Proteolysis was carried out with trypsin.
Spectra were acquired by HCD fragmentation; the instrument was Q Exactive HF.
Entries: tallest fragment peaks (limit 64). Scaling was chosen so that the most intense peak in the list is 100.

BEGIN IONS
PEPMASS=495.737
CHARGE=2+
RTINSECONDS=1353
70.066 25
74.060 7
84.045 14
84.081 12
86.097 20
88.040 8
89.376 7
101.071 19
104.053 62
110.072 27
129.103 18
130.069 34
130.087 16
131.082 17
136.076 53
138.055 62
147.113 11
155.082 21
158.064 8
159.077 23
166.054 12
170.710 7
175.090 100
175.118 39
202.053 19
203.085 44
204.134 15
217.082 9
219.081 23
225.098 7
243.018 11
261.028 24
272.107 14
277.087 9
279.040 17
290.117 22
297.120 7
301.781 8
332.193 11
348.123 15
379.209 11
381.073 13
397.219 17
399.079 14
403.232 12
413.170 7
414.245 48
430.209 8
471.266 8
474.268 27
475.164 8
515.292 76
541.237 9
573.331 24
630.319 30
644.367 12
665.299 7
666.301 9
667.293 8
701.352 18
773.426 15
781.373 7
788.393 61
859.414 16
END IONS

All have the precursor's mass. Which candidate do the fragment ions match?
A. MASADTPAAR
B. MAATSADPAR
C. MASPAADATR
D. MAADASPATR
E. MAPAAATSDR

MASADTPAAR, option A.

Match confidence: 99%
Annotated peaks:
175.118,y1
414.245,y4
515.292,y5
630.319,y6
701.352,y7
788.393,y8
859.414,y9
430.209,y9²⁺
203.085,b2
290.117,b3
397.219,y4-NH3
272.107,b3-H2O
175.090,a2
131.082,AS-CO internal
159.077,AS internal
217.082,DT internal
70.066,P immonium
74.060,T immonium
88.040,D immonium
104.053,M immonium